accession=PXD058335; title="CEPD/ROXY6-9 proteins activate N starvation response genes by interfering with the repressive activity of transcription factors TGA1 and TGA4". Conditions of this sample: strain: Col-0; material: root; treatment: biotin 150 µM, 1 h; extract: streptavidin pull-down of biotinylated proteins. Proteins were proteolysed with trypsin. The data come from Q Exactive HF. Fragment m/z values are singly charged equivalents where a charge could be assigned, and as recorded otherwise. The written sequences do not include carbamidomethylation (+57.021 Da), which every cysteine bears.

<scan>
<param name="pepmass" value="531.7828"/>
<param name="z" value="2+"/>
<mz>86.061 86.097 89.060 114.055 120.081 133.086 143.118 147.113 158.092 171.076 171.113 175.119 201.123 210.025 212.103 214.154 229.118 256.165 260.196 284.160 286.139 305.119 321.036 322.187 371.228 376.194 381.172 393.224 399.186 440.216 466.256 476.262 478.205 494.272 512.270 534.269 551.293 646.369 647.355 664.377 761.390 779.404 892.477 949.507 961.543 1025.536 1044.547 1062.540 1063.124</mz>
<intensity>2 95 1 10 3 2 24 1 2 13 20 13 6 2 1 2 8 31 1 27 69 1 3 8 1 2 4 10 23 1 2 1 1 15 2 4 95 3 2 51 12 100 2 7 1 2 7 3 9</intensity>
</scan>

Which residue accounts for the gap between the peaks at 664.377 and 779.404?
Between the peaks lies a gap of 115.027, matching aspartate (D), for which the residue mass is 115.027.

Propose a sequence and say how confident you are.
{"[Acetyl]-AGLDLGTAFR": "very high, 99%"}

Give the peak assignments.
mz,ion
86.061,a_1
86.097,imm. L/I
114.055,b_1
120.081,imm. F
143.118,internal-GL-CO
158.092,y_1-NH3
171.076,b_2
171.113,internal-GL
175.119,y_1
201.123,internal-LD-CO
229.118,internal-LD
256.165,a_3
284.160,b_3
286.139,internal-GLD
322.187,y_2
376.194,y_3-NH3
381.172,b_4-H2O
393.224,y_3
399.186,b_4
466.256,y_9-H2O^2
476.262,y_4-H2O
494.272,y_4
512.270,b_5
534.269,y_5-NH3
551.293,y_5
646.369,y_6-H2O
647.355,y_6-NH3
664.377,y_6
761.390,y_7-H2O
779.404,y_7
949.507,y_9

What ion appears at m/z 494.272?
m/z 494.272: y_4, the last 4 residues (TAFR), charge 1+.